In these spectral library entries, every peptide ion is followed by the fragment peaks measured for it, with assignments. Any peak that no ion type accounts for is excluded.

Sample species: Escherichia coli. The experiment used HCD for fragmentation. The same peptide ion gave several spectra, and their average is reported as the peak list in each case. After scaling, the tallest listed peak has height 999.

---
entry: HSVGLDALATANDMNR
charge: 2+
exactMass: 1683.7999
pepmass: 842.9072
moz: [175.119,197.103,207.087,225.098,306.156,324.166,381.188,420.202,466.276,494.272,591.288,609.299,649.271,662.326,680.335,720.309,793.418,821.356,833.901,864.459,892.393,1005.477,1076.515,1191.543,1304.624,1361.646,1460.714,1547.747]
height: [123,120,93,999,68,162,97,251,69,117,43,140,32,31,77,70,64,156,75,56,283,182,301,240,55,316,330,178]
label: ["y1","a2","b2-H2O","b2","b3-H2O","b3","b4","y3","a5","b5","b6-H2O","b6","y5","b7-H2O","b7","y6","b8","y7","p-H2O++","b9","y8","y9","y10","y11","y12","y13","y14","y15"]
Probability: 0.99

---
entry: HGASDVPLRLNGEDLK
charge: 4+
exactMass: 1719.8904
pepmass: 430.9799
moz: [129.103,130.087,147.114,195.089,242.188,248.116,260.199,266.127,335.149,353.160,385.558,450.176,468.187,539.260,567.256,577.834]
height: [649,264,435,212,65,69,459,88,68,48,71,123,999,55,75,552]
label: ["y1-H2O","y1-NH3","y1","b2","y2-H2O","b3-H2O","y2","b3","b4-H2O","b4","y10+++","b5-H2O","b5","a6","b6","y10++"]
Probability: 0.99

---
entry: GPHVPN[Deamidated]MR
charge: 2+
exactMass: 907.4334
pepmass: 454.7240
moz: [70.065,72.081,104.053,110.071,112.087,127.087,155.081,157.109,158.092,175.119,209.139,213.087,235.120,237.134,274.129,289.132,292.140,306.159,363.213,391.207,421.185,500.229,501.212,518.241,617.303]
height: [528,951,55,999,68,264,60,24,78,367,267,38,81,172,402,75,391,833,95,60,91,36,56,243,54]
label: ["imm P","imm V","imm M","imm H","imm R-NH3","a2","b2","y1-H2O","y1-NH3","y1","HV-CO internal","PN[Deamidated] internal","PH internal","HV internal","b3-H2O","y2-NH3","b3","y2","a4","b4","y3","y4-H2O","y4-NH3","y4","y5"]
Probability: 0.99